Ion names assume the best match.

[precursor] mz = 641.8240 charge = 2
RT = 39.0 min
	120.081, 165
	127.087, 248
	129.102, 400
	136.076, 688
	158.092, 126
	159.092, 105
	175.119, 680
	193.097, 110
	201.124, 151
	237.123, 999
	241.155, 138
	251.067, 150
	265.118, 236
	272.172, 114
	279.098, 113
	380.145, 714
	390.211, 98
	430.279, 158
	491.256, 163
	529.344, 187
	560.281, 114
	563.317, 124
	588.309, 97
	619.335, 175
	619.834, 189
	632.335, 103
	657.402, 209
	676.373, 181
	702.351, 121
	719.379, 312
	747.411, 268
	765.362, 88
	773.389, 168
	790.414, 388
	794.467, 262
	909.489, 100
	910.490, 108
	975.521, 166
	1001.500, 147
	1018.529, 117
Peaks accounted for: 175.119 is y1, 390.211 is y4, 491.256 is y5, 719.379 is y7, 790.414 is y8, 1018.529 is y10, 265.118 is b2, 380.145 is b3, 158.092 is y1-NH3, 702.351 is y7-NH3, 773.389 is y8-NH3, 1001.500 is y10-NH3, 237.123 is a2, 279.098 is YD internal, 136.076 is imm. Y
Best candidate: TYDIAGK[Carbamyl]TGGTR
Probability correct: 85%
Runners-up: nothing close
Mass error: +1.7 ppm; Species: Salpingoeca rosetta; Measured neutral mass: 1281.633 Da

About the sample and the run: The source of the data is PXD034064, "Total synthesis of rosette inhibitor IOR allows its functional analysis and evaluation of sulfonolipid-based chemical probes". Peptides were generated by digestion with trypsin.